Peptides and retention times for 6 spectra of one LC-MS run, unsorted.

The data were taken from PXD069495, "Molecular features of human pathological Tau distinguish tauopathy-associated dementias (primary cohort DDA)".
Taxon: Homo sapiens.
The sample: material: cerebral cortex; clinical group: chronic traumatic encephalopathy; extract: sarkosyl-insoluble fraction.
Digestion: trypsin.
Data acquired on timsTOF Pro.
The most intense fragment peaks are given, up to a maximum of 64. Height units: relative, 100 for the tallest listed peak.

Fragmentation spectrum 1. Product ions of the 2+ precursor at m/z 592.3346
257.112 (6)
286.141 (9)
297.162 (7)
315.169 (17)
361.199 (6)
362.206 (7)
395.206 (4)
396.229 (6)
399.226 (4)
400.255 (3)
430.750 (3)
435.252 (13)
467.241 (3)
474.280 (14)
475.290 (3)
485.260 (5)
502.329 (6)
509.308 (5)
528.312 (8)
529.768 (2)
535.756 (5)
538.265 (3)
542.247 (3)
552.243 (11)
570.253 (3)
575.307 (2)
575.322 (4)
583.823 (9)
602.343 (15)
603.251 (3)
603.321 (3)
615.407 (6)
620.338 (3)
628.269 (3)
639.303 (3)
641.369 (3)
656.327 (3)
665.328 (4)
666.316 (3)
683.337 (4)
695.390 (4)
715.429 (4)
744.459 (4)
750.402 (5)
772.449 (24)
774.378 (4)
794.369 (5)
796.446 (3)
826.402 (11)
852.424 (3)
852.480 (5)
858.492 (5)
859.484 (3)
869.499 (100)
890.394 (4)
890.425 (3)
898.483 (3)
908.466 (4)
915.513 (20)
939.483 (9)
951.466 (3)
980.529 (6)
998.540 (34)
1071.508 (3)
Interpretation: GKEPGLQIWR - confident, 99%
Peak annotations: y7 at 869.50, y8 at 998.54, y6 at 772.45, b3 at 315.17, y4 at 602.34, y3 at 474.28, y7++ at 435.25, p-NH3++ at 583.82, y8-H2O at 980.53, y2 at 361.20, y7-NH3 at 852.48, internal PGLQI at 509.31, y5 at 715.43, internal PGLQIW at 695.39
Elution time: 40.8 minutes

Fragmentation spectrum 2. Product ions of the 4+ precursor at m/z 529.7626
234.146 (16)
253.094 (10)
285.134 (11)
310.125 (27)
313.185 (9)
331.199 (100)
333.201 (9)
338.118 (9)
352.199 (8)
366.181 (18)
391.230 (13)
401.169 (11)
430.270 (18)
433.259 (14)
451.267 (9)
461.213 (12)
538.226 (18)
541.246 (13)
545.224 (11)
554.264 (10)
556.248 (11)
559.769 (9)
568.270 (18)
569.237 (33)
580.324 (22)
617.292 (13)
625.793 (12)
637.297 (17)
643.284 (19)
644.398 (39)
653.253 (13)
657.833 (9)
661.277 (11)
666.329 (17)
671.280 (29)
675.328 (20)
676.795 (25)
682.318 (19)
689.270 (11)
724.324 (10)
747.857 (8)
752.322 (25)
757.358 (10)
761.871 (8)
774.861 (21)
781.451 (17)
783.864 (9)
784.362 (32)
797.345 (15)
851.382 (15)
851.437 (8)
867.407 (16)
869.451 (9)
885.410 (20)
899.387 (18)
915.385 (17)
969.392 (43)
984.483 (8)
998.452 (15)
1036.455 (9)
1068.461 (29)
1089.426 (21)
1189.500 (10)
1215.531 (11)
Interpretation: C[Propionamide]YVDHLDGDVFHLTVPSK - confident, 99%
Peak annotations: y3 at 331.20, y6 at 644.40, b13-H2O++ at 784.36, a2 at 310.13, b9 at 1089.43, b7-H2O at 899.39, y4 at 430.27, y7 at 781.45, y2 at 234.15, y7++ at 391.23, a5 at 661.28, b5 at 689.27, b9++ at 545.22, internal LDGD at 401.17, internal HLTV at 451.27, b2 at 338.12, y3-H2O at 313.19, y12++ at 657.83, internal HLT at 352.20
Elution time: 68.6 minutes

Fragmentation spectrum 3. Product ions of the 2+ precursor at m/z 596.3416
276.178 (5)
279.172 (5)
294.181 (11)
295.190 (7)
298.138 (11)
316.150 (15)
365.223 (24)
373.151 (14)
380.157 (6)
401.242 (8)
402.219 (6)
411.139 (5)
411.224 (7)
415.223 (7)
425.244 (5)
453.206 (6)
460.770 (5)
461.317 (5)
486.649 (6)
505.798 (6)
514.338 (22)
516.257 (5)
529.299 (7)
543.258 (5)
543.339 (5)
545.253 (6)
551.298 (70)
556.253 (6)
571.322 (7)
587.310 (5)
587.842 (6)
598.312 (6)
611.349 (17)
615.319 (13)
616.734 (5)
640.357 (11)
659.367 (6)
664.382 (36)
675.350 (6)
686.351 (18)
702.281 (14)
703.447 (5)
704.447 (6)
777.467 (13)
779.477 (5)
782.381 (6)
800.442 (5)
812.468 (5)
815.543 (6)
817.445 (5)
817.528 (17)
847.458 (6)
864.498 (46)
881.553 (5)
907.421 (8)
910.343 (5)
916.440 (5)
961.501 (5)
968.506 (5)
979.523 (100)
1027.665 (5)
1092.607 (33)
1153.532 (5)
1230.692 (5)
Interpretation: VLDSIIWAFK - confident, 99%
Peak annotations: y8 at 979.52, y4 at 551.30, y7 at 864.50, y5 at 664.38, y9 at 1092.61, y3 at 365.22, internal LDS at 316.15, y6 at 777.47, y2 at 294.18, internal LDS-H2O at 298.14, b4 at 415.22
Elution time: 88.5 minutes

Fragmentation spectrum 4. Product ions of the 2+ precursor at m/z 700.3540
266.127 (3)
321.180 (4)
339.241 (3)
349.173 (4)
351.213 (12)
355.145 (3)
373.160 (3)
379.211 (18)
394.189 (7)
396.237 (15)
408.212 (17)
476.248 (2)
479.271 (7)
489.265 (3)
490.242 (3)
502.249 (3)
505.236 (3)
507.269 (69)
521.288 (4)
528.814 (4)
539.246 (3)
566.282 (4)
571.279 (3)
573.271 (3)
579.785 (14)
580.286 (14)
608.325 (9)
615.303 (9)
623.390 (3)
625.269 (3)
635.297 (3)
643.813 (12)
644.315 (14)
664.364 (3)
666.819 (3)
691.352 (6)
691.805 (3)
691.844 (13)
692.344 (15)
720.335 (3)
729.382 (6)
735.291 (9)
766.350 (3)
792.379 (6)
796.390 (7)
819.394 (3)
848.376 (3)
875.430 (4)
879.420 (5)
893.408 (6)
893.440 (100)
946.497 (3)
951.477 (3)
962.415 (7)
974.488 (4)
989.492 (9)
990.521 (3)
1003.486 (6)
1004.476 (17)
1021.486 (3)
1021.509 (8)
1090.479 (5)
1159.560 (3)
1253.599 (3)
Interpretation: IGAHQPGMSLSSSK - confident, 99%
Peak annotations: y9 at 893.44, b5 at 507.27, b4 at 379.21, y10-NH3 at 1004.48, y4 at 408.21, p-NH3++ isotope at 692.34, b7-NH3 at 644.32, y11++ isotope at 580.29, y11++ at 579.79, p-NH3++ at 691.84, y13++ at 643.81, a4 at 351.21, y12++ at 615.30, y6 at 608.33, y10 at 1021.51, a5 at 479.27, y8 at 796.39, p-H2O++ at 691.35, b8 at 792.38, y10-H2O at 1003.49, b9 at 879.42, b10-H2O at 974.49, y5 at 521.29, y9-H2O at 875.43, y3 at 321.18, b5-H2O at 489.27, internal PGMSLS at 573.27, y10-H2O++ at 502.25, y13-NH3++ at 635.30, internal HQ at 266.13, b13 at 1253.60, y11-NH3++ at 571.28, b5-NH3 at 490.24
Elution time: 28.4 minutes

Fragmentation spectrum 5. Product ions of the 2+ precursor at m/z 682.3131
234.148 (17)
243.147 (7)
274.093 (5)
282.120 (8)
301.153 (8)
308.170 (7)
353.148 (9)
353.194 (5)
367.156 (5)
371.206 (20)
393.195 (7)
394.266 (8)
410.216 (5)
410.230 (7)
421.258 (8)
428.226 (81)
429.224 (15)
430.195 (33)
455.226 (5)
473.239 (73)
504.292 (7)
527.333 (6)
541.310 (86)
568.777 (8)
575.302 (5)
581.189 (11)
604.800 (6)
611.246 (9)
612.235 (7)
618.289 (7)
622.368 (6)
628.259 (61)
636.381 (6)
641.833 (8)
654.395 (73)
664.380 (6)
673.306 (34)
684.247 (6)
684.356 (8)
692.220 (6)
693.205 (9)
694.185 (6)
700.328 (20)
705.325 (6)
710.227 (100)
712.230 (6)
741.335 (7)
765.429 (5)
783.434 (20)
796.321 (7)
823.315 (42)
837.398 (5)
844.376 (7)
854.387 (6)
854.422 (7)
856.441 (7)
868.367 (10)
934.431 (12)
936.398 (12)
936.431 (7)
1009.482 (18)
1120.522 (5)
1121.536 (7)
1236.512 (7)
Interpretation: KGDEC[Trioxidation]ELLGHSK - fairly confident, 90%
Peak annotations: b6 at 710.23, y5 at 541.31, y4 at 428.23, y6 at 654.40, b7 at 823.32, p-H2O++ at 673.31, b4 at 430.20, y3 at 371.21, y7 at 783.43, y2 at 234.15, y8 at 934.43, b8 at 936.40, b5 at 581.19, b6-NH3 at 693.21, b3 at 301.15, internal LLGH at 421.26, internal GHS at 282.12, internal LGH at 308.17, b6-H2O at 692.22, y6-H2O at 636.38, y3-H2O at 353.19, y4-H2O at 410.22, y7-H2O at 765.43
Elution time: 19.2 minutes

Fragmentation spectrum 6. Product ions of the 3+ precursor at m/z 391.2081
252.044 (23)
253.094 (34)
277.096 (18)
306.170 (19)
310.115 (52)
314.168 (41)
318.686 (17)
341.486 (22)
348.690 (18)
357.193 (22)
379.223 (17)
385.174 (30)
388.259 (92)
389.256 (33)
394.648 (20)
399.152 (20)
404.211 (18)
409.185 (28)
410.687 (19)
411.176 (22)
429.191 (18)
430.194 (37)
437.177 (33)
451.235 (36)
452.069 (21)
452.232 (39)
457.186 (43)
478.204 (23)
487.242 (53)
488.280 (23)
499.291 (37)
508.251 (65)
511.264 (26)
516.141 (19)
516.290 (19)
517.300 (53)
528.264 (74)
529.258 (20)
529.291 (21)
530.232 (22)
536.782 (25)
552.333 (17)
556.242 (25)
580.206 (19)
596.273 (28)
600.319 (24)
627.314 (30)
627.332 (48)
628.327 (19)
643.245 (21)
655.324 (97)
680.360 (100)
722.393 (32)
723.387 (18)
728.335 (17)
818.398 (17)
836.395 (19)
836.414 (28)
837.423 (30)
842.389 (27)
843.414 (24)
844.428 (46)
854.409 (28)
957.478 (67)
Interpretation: VVHDGFEGLAK - confident, 99%
Peak annotations: b6 at 655.32, y4 at 388.26, y10-NH3++ at 528.26, b5 at 508.25, y5 at 517.30, y9++ at 487.24, internal HDG at 310.12, a6 at 627.33, internal HDGF at 457.19, y5-H2O at 499.29, b4 at 451.24, y8 isotope at 837.42, internal VHDG at 409.19, y8 at 836.41, y10++ at 536.78, y8-H2O at 818.40
Elution time: 29.1 minutes